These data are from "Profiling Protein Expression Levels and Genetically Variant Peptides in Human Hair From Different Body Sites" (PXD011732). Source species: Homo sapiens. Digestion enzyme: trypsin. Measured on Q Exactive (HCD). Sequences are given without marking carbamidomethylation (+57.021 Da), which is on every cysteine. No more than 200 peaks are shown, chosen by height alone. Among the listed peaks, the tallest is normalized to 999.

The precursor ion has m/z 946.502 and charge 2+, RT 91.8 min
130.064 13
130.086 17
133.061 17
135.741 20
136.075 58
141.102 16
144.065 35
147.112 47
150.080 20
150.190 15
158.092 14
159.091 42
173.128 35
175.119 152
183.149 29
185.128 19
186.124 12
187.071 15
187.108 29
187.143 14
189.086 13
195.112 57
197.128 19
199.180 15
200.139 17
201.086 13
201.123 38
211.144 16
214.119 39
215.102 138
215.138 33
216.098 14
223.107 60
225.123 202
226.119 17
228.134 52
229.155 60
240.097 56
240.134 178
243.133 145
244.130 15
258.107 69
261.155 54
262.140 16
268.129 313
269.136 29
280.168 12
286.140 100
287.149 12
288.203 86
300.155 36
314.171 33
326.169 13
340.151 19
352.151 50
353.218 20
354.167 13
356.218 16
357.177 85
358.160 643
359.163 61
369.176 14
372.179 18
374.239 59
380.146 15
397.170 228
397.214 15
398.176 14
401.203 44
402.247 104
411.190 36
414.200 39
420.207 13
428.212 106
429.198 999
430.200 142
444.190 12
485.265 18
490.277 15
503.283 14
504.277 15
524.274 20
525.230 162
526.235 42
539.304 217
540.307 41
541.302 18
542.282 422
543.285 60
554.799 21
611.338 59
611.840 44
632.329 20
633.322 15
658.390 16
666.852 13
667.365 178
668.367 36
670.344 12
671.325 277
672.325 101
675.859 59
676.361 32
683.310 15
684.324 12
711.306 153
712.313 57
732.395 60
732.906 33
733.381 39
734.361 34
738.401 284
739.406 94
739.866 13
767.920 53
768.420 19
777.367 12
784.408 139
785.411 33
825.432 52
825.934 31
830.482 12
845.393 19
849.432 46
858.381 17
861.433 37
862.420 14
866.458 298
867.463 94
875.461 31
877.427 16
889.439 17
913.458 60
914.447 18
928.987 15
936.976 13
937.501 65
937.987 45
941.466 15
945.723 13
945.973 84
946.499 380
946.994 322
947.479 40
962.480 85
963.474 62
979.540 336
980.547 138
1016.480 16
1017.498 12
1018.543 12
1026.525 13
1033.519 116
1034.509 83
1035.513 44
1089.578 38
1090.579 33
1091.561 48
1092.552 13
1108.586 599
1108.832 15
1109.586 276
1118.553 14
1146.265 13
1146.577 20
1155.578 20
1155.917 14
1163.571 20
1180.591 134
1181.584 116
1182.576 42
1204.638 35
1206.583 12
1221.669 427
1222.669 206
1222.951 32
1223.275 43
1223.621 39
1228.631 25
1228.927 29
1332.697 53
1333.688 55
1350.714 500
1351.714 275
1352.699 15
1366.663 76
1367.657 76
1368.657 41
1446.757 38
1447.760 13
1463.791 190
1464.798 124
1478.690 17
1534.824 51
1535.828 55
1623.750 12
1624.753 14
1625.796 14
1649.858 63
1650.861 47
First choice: [+43.0058]-TVNALEIELQAQHNLR [80%] or anything else [20%]
Precursor neutral mass: 1890.989 Da
Marked peaks: 1108.586 y9, 1350.714 y11, 1221.669 y10, 946.499 parent++, 979.540 y8, 946.994 parent++ iso1, 866.458 y7, 738.401 y6, 1109.586 y9 iso1, 1351.714 y11 iso1, 539.304 y4, 1222.669 y10 iso1, 225.123 int(LE-H2O), 1463.791 y12, 667.365 y5, 175.119 y1, 243.133 int(LE), 980.547 y8 iso1, 1464.798 y12 iso1, 428.212 int(NALE), 402.247 y3, 867.463 y7 iso1, 739.406 y6 iso1, 288.203 y2, 937.501 parent-H2O++, 913.458 b8, 732.395 y12++, 611.338 y10++, 675.859 y11++, 1535.828 y13 iso1, 1333.688 y11-NH3, 1332.697 y11-H2O, 767.920 y13++, 228.134 int(NL), 1534.824 y13, 1091.561 y9-NH3, 849.432 y7-NH3, 937.987 parent-NH3++, 611.840 y10++ iso1, 540.307 y4 iso1, 214.119 int(VN), 1446.757 y12-NH3, 668.367 y5 iso1, 1204.638 y10-NH3, 314.171 int(ALE), 215.138 int(LE-CO), 676.361 y11++ iso1, 554.799 y9++, 185.128 int(AL), 768.420 y13++ iso1, 372.179 int(EIE), 226.119 b2-H2O, 200.139 int(NL-CO), 356.218 int(LEI), 490.277 y8++, 244.130 b2, 158.092 y1-NH3, 354.167 int(EIE-H2O), 666.852 y11-H2O++, 1447.760 y12-NH3 iso1, 186.124 int(VN-CO)